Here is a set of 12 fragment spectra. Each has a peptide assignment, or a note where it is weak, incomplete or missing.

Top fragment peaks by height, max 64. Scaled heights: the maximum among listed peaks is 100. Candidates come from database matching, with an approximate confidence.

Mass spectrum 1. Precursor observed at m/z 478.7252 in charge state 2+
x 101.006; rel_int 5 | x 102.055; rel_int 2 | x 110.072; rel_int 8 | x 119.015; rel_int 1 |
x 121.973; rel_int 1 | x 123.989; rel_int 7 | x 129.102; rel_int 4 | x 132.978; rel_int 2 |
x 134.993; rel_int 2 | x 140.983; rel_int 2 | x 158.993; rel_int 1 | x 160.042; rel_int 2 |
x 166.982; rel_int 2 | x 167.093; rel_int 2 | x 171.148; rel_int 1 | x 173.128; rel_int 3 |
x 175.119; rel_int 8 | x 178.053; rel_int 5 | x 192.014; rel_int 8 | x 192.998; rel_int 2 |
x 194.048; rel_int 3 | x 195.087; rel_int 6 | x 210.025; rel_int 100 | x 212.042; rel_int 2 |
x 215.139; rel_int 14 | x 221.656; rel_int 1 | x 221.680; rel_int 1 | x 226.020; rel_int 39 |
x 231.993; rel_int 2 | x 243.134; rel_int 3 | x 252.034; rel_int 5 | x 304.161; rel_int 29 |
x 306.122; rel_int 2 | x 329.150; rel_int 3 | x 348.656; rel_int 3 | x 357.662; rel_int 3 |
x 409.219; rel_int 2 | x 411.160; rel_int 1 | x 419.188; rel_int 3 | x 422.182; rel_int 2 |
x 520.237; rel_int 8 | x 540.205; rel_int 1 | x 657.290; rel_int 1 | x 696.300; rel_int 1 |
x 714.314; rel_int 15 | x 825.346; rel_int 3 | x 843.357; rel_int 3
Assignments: 102.06: immonium E | 110.07: immonium H | 175.12: y1 | 215.14: a2 | 243.13: b2 | 304.16: y2 | 329.15: y5++ | 348.66: y6-H2O++ | 357.66: y6++ | 411.16: int. GHTD | 419.19: y3 | 422.18: y7++ | 520.24: y4 | 657.29: y5 | 696.30: y6-H2O | 714.31: y6 | 825.35: y7-H2O | 843.36: y7
Top hit: LEGHTDER
Confidence in the match: near certain, 99%
Modified residues: none; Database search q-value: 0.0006

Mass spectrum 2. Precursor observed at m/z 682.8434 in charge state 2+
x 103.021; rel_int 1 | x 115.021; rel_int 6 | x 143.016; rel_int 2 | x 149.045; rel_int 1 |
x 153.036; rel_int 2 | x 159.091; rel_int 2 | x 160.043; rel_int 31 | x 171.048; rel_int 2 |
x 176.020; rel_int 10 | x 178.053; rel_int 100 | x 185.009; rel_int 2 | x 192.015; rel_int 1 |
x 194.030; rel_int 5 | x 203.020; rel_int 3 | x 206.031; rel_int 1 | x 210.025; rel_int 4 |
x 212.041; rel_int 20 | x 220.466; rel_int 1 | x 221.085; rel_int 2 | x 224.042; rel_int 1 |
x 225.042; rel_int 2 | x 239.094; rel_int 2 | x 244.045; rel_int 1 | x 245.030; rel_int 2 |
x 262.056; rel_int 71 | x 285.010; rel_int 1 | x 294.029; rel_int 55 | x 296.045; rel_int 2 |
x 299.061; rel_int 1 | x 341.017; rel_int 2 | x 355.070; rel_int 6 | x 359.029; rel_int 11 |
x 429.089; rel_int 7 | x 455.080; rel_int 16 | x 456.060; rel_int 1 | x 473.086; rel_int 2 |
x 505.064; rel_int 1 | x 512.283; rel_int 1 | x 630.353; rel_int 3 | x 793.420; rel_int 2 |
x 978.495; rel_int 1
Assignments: 630.35: y5 | 793.42: y6 | 978.50: y8
Top hit: ASLDGQYGLEK[Formyl]R
Confidence in the match: toss-up, 40%

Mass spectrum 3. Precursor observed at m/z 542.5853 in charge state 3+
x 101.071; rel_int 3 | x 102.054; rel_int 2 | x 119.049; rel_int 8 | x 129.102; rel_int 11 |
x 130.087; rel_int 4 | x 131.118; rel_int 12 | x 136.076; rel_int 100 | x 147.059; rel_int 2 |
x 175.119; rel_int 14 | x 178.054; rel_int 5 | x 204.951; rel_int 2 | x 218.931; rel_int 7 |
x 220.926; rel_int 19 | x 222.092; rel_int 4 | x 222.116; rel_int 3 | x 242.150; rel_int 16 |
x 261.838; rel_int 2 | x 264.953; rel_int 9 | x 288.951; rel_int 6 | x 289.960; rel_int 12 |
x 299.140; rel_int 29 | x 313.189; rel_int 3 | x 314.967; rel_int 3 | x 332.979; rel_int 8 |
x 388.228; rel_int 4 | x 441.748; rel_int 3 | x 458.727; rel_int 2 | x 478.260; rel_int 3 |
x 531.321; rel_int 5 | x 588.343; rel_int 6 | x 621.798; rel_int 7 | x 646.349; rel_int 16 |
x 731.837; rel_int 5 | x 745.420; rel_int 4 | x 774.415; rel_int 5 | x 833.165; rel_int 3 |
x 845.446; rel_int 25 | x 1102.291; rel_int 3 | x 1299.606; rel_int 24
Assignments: 102.05: immonium E | 136.08: immonium Y | 175.12: y1 | 299.14: a2 | 441.75: y7++ | 531.32: y4 | 621.80: y10++ | 646.35: y5 | 731.84: y12++ | 745.42: y6 | 1299.61: y11
Top hit: YYGGC[Carbamidomethyl]E[Methyl]HVDKVER
Confidence in the match: very likely, 85%
Modified residues: carbamidomethylation on C5 and methylation on E6; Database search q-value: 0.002

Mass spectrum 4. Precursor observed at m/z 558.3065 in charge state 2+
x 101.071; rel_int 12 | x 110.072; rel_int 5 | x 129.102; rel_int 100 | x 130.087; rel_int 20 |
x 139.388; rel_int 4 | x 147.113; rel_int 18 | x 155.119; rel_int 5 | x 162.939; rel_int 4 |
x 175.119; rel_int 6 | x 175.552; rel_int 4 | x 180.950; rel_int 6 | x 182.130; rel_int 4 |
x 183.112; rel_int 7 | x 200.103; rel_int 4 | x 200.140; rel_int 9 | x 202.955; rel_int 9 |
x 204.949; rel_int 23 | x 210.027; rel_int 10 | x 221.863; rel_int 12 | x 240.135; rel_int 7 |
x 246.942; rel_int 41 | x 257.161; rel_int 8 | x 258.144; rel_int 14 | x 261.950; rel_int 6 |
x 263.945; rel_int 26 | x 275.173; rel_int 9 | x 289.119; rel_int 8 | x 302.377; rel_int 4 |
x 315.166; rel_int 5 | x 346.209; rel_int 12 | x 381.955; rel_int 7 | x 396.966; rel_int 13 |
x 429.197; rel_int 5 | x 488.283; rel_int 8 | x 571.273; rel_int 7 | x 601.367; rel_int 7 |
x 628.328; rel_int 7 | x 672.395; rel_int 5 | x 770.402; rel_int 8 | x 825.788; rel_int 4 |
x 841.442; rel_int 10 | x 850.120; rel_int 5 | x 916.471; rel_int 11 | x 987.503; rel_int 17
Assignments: none
Top hit: not identified

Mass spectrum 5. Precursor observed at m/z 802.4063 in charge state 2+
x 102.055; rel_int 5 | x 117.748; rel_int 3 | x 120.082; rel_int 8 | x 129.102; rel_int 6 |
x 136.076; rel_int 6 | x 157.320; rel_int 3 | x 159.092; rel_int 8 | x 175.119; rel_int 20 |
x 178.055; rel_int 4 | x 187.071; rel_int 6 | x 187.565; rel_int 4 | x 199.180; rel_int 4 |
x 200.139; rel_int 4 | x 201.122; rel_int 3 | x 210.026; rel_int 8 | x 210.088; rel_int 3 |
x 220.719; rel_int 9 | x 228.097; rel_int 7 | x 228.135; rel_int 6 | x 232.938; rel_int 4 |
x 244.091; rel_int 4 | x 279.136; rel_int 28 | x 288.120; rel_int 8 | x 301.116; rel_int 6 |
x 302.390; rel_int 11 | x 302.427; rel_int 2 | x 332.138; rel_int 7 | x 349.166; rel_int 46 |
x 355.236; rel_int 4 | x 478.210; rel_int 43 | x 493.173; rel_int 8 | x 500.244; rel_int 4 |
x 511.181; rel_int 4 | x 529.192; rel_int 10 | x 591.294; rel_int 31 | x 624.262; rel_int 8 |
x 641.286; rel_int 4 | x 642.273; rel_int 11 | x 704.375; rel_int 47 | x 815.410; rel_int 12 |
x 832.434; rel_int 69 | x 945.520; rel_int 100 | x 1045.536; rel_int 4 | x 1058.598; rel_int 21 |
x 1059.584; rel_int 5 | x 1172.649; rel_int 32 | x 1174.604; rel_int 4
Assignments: 102.06: immonium E | 175.12: y1 | 187.07: int. GE | 200.14: int. NL-CO | 228.10: b3-H2O | 228.14: int. NL | 244.09: int. EN | 288.12: int. TGE | 301.12: int. GEN | 332.14: y2-NH3 | 349.17: y2 | 355.24: int. LLQ | 478.21: y3 | 529.19: b6-NH3 | 591.29: y4 | 641.29: b7-H2O | 642.27: b7-NH3 | 704.38: y5 | 815.41: y6-NH3 | 832.43: y6 | 945.52: y7 | 1058.60: y8 | 1172.65: y9
Top hit: GSTGENLLQLLEC[Propionamide]R
Confidence in the match: very likely, 90%
Modified residues: propionamide on C13; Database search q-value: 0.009

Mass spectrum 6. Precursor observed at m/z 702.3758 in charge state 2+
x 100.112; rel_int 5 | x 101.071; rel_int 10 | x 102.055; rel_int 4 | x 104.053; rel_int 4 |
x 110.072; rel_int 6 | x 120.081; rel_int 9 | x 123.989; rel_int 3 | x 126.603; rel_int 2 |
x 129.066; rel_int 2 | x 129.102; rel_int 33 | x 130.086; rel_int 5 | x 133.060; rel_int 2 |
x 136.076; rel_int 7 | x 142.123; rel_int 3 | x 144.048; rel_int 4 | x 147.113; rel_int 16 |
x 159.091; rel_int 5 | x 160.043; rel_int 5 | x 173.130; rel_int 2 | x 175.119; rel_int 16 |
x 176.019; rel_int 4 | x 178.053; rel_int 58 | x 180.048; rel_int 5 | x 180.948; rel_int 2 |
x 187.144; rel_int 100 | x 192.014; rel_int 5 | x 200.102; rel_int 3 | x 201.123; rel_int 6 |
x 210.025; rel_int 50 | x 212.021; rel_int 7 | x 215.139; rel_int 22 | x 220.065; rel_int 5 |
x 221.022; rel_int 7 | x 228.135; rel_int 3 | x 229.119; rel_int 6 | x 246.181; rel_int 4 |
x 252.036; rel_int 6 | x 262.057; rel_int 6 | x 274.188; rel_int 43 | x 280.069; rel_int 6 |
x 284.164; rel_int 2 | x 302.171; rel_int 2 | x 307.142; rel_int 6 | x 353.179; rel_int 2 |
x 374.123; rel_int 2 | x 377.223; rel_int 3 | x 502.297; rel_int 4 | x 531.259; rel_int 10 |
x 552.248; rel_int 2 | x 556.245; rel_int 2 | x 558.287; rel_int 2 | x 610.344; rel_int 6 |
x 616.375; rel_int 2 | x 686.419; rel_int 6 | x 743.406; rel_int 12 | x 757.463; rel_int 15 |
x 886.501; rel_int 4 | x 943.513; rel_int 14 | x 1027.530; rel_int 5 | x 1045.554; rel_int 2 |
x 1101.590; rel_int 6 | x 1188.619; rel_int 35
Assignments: 102.06: immonium E | 173.13: int. IS-CO | 175.12: y1 | 187.14: a2 | 201.12: int. IS | 215.14: b2 | 229.12: int. LD | 274.19: y2 | 284.16: b3-H2O | 302.17: b3 | 502.30: y4 | 686.42: y6 | 757.46: y7 | 886.50: y8 | 943.51: y9 | 1101.59: y11 | 1188.62: y12
Top hit: TISGTGEAAILDVR at M+1
Confidence in the match: very likely, 90%
Modified residues: none; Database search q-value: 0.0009

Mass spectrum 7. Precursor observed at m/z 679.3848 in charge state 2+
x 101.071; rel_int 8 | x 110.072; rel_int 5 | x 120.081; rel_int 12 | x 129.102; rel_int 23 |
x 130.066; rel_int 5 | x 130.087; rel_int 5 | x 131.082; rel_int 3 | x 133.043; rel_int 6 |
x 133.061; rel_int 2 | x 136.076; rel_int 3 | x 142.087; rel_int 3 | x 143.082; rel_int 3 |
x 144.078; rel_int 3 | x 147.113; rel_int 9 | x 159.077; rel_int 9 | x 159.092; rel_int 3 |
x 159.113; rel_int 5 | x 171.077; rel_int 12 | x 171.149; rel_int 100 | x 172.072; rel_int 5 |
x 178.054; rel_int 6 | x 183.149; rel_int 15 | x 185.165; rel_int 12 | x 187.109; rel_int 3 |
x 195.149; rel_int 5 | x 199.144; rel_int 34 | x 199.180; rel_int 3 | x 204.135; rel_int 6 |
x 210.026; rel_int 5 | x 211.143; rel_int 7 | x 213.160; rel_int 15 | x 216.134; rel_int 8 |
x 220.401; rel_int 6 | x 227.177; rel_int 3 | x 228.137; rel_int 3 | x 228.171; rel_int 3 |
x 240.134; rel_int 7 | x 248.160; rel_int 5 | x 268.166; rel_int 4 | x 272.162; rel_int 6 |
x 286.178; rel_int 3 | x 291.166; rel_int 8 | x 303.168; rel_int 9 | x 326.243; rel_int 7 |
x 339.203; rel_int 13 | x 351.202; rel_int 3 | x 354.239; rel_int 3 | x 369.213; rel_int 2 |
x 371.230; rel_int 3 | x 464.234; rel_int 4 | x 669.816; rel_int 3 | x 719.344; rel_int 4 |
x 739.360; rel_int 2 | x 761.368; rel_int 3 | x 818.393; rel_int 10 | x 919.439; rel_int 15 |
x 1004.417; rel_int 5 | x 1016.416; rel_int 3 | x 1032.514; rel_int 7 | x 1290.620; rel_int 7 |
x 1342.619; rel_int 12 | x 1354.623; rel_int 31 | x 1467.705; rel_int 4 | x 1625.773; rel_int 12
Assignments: 101.07: immonium Q | 185.17: a2 | 195.15: b2-H2O | 213.16: b2 | 326.24: b3 | 761.37: y7 | 818.39: y8 | 919.44: y9 | 1032.51: y10
Top hit: VIIITGGC[Propionamide]QGLGR
Confidence in the match: long shot, 35%

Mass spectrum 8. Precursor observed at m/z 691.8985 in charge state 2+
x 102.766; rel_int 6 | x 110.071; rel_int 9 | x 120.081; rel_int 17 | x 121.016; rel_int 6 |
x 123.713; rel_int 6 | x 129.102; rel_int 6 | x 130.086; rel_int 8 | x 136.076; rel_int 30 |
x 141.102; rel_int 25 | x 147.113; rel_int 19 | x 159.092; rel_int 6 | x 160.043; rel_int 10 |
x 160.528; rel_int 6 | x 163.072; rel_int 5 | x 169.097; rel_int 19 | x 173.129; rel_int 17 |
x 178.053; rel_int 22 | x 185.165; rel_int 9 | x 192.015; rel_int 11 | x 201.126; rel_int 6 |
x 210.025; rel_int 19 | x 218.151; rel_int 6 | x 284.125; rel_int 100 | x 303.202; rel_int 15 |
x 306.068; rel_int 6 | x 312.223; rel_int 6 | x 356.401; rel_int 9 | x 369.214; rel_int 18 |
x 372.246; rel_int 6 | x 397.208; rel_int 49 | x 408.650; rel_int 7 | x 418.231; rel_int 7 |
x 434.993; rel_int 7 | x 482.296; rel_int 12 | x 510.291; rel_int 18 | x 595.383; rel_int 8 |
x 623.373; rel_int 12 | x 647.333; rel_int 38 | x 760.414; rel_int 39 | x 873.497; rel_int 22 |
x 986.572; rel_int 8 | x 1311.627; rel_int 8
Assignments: 129.10: y1-H2O | 130.09: y1-NH3 | 141.10: a2 | 147.11: y1 | 169.10: b2 | 284.13: b3 | 303.20: y3 | 369.21: a4 | 397.21: b4 | 418.23: y4 | 482.30: a5 | 510.29: b5 | 595.38: a6 | 623.37: b6 | 647.33: y7 | 760.41: y8 | 873.50: y9 | 986.57: y10
Top hit: PADLLLLGTADGVK
Confidence in the match: near certain, 99%
Modified residues: none; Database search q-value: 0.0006

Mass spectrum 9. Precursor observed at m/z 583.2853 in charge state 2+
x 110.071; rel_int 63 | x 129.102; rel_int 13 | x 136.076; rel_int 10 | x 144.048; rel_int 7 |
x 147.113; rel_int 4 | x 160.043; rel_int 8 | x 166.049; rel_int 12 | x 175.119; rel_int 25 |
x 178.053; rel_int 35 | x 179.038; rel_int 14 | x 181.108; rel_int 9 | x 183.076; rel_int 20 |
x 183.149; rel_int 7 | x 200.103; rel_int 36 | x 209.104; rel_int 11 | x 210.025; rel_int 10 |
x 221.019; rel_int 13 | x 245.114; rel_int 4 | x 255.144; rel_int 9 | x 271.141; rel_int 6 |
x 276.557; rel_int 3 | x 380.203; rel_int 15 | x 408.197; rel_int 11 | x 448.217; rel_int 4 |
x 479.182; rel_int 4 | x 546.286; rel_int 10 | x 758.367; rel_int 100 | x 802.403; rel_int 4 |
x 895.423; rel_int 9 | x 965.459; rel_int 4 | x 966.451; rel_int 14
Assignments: 110.07: immonium H | 175.12: y1 | 181.11: int. AH-CO | 183.08: b2-NH3 | 200.10: b2 | 209.10: int. AH | 271.14: b3 | 380.20: a4 | 408.20: b4 | 448.22: y7++ | 546.29: y4 | 758.37: y6 | 895.42: y7 | 966.45: y8
Top hit: AQAHPDELER
Confidence in the match: near certain, 98%
Modified residues: none; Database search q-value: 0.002

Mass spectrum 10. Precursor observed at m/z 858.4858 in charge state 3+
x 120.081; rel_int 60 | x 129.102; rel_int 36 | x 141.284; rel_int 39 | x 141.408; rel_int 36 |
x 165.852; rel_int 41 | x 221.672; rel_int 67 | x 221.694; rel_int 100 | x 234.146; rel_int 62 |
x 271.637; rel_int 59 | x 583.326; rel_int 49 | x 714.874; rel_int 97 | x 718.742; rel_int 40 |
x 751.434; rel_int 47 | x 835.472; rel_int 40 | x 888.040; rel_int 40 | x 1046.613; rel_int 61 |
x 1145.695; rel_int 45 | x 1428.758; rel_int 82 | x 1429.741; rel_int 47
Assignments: 120.08: immonium F | 129.10: y1-H2O | 234.15: y2 | 835.47: b16++
Top hit: LLDAAGEQLLLSRAFADGKAAGAVSK at M+1
Confidence in the match: toss-up, 40%

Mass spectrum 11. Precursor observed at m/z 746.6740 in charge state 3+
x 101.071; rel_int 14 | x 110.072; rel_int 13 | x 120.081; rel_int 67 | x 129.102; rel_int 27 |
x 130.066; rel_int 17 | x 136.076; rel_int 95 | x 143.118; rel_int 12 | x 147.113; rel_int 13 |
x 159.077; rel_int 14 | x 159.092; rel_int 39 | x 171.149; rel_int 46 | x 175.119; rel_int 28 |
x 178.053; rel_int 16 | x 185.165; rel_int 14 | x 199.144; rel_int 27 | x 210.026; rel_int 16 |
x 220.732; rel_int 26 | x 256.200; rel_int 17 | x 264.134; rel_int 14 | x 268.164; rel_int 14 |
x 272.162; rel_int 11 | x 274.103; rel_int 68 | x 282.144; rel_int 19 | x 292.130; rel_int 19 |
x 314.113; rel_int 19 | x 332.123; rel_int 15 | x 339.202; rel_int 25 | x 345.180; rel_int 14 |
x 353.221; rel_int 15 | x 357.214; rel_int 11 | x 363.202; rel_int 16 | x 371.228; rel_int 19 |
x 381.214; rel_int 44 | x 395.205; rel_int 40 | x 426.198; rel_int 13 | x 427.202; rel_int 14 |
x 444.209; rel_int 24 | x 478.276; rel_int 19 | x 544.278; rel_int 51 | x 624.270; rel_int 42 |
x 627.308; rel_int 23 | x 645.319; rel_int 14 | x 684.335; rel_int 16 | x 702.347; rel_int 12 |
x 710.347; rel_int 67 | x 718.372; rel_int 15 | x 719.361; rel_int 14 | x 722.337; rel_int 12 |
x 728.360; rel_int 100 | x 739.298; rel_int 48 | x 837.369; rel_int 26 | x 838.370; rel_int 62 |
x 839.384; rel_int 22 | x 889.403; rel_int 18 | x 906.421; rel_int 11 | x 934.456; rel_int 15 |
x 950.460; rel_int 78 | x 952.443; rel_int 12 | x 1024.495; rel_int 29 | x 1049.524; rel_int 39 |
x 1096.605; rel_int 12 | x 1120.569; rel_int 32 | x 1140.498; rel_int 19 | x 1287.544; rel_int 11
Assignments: 101.07: a2 | 120.08: immonium F | 136.08: immonium Y | 175.12: y1 | 264.13: a3 | 292.13: b3 | 345.18: int. TDK | 395.21: y3 | 624.27: y5 | 739.30: y6 | 838.37: y7 | 1140.50: b10 | 1287.54: b11
Top hit: AGYFNTDKQDFIVDNN[Deamidated]GYR
Confidence in the match: very likely, 85%
Modified residues: deamidation on N16; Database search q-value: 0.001

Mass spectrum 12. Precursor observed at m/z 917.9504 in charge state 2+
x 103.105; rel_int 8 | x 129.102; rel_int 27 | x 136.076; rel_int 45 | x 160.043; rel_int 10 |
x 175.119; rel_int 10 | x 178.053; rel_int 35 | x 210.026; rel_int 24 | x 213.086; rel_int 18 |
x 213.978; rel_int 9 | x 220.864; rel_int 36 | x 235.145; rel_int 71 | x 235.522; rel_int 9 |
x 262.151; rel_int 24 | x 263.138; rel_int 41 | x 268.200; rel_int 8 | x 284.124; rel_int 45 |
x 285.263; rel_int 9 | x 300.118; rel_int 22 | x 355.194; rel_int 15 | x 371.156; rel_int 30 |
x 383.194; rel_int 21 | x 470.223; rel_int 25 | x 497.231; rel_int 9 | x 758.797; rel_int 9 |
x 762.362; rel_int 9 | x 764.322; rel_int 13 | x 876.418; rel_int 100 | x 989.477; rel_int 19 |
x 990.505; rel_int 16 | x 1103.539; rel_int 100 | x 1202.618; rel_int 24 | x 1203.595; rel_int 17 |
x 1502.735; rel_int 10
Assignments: 136.08: immonium Y | 175.12: y1 | 213.09: int. PD | 235.15: a2 | 262.15: y2 | 263.14: b2 | 284.12: int. PDA | 300.12: int. SPD | 371.16: int. SPDA | 383.19: int. PDAV | 762.36: y7 | 876.42: y8 | 1103.54: y10 | 1202.62: y11
Top hit: YVSPDAVNINSNAEVSR
Confidence in the match: very likely, 90%
Modified residues: none; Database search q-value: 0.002

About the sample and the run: The proteins underwent trypsin digestion. Mass spectrometer used: Orbitrap Fusion. The software merged each recognised isotope cluster into one peak at charge 1.